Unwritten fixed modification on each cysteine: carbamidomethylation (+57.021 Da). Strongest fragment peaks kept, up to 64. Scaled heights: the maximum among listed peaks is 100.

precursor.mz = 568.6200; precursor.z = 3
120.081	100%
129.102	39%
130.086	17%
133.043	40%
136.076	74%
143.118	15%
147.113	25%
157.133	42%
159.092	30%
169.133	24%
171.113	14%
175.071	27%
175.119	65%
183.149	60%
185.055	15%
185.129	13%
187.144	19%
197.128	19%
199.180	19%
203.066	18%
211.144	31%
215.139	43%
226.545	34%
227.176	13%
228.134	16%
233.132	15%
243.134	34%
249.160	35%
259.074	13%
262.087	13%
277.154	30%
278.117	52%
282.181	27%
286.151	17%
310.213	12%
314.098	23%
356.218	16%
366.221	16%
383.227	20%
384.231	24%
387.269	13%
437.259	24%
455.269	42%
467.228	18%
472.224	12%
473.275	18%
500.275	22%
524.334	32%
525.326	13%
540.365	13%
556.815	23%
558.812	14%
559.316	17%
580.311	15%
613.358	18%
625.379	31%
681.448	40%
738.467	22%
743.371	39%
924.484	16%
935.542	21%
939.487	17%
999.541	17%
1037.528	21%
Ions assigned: 175.071 -> a2; 175.119 -> y1; 185.055 -> b2-H2O; 203.066 -> b2; 314.098 -> b3-H2O; 387.269 -> y3; 500.275 -> y8++; 524.334 -> y4; 556.815 -> y9++; 613.358 -> y10++; 625.379 -> y5; 738.467 -> y6; 935.542 -> y8-CH4SO; 999.541 -> y8
Candidates, best first:
#1 DSEM[Oxidation]LLNM[Oxidation]LTHLVR	high
Share of listed intensity explained: 21%
Backbone bonds with an ion: 9 of 13
Organism: Fervidobacterium pennivorans
Measured neutral mass: 1702.838 Da

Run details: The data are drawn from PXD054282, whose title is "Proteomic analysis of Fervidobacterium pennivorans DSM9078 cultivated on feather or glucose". This sample is of Fervidobacterium pennivorans DSM 9078 origin. Protein cleavage by trypsin. Spectrometer: Orbitrap Exploris 480.